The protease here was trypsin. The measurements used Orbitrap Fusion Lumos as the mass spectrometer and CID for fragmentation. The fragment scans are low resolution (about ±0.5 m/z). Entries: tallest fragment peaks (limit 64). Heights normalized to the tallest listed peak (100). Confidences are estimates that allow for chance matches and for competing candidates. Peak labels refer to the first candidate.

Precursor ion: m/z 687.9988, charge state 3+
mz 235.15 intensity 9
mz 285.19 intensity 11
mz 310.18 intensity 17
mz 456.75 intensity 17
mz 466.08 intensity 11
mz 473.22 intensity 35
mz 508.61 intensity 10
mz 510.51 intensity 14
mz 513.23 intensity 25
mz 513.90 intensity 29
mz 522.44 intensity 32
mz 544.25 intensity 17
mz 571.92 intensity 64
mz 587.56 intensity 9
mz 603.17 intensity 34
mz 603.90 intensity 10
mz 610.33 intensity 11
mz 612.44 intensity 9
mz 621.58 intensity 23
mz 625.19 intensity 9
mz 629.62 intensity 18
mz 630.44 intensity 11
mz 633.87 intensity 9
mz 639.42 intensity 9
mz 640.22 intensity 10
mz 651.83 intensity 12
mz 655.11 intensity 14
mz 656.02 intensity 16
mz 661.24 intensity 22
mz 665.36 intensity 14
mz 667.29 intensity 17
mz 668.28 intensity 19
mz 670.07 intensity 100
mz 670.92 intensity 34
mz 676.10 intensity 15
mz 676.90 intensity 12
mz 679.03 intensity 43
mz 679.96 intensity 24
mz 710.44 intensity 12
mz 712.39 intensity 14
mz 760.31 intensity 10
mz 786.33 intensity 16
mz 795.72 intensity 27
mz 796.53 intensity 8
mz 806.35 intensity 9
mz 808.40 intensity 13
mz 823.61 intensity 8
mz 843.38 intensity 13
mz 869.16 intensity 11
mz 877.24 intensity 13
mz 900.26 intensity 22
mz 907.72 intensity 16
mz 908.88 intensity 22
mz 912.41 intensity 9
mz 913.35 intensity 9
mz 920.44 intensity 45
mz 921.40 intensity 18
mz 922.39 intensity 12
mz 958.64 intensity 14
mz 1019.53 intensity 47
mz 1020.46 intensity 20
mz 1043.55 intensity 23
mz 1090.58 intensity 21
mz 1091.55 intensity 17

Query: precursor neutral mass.
Taking the proton mass 1.00728 off the m/z and then multiplying by 3 gives 2060.975 Da.

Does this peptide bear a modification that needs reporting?
Yes. Modification entry: dioxidation on M16.

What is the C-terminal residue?
Lysine [K].

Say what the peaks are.
310.18 (y2 +M(+31.99)K), 473.22 (y3 +Y), 544.25 (y4 +A), 806.35 (y6 +DF), 920.44 (y7 +N), 1019.53 (y8 +V), 510.51 (y8++), 843.38 (b7), 466.08 (b8++ +S), 1043.55 (b9 +I), 522.44 (b9++), 571.92 (b10++ +V), 795.72 (b14++), 877.24 (b15++ +Y), 958.64 (b16++ +M(+31.99)), 912.41 (b8-H2O), 456.75 (b8-H2O++), 610.33 (y10++ or b5-NH3), 921.40 (y7 isotope), 1020.46 (y8 isotope)

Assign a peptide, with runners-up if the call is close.
RLEDLSESIVNDFAYM(+31.99)K
Confidence: very likely, 90%

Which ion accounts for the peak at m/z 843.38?
What appears at m/z 843.38 is b7, namely the first 7 residues (RLEDLSE), charge 1+.

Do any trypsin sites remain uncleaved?
The number of missed sites is 1: after R1.

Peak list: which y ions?
y2, y3, y4, y6, y7 and y8.